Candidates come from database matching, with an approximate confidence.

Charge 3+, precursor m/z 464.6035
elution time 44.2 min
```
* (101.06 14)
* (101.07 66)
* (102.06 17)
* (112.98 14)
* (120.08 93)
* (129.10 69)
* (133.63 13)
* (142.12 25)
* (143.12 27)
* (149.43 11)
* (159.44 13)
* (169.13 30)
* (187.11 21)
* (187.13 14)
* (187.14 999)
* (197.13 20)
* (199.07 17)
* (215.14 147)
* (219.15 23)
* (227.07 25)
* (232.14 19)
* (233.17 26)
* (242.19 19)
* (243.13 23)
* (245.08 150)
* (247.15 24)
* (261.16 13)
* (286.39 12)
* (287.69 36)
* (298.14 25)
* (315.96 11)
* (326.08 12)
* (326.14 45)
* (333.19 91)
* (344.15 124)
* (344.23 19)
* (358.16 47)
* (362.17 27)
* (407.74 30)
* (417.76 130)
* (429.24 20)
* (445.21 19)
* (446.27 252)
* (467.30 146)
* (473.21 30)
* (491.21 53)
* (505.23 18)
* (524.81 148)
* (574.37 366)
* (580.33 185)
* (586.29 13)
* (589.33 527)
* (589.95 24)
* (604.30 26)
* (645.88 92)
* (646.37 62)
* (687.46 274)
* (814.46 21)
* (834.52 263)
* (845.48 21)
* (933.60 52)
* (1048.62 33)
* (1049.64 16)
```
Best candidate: TLEDVFLKLTGR (confidence 99%)
Molecular formula: C63H106N16O19
Explained intensity: 87%
Bonds covered: 10 of 11
From protein: Lipooligosaccharide transport system ATP-binding protein (SAMN02745219_02049, A0A1M6HMP5)
Protein positions: 306-317
Precursor neutral mass: 1390.789 Da
Termini: one end was not made by the enzyme
Fragment assignments:
  102.06 imm(E)
  120.08 imm(F)
  187.14 a2
  197.13 b2-H2O
  215.14 b2
  219.15 internal VF-CO
  227.07 internal ED-H2O
  232.14 y2
  233.17 internal FL-CO
  242.19 internal LK
  243.13 internal LE
  245.08 internal ED
  247.15 internal VF
  261.16 internal FL
  287.69 y5²⁺
  326.14 internal EDV-H2O
  333.19 y3
  344.15 internal EDV
  344.23 y6²⁺
  358.16 internal LED
  362.17 internal DVF
  417.76 y7²⁺
  446.27 y4
  467.30 y8²⁺
  491.21 internal EDVF
  524.81 y9²⁺
  574.37 y5
  580.33 y10-H2O²⁺
  589.33 y10²⁺
  645.88 y11²⁺
  687.46 y6
  834.52 y7
  933.60 y8
  1048.62 y9

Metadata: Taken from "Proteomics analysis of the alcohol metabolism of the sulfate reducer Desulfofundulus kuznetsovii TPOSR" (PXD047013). Organism: Desulfofundulus sp. TPOSR. Recorded for this sample: strain: TPOSR (DSM 110707); genome: GCF_011393055.1; material: cells; treatment: lactate (20 mM) as electron donor; time: mid-exponential phase. The digesting enzyme was trypsin. MS2 spectra: HCD, acquired on Orbitrap Exploris 480.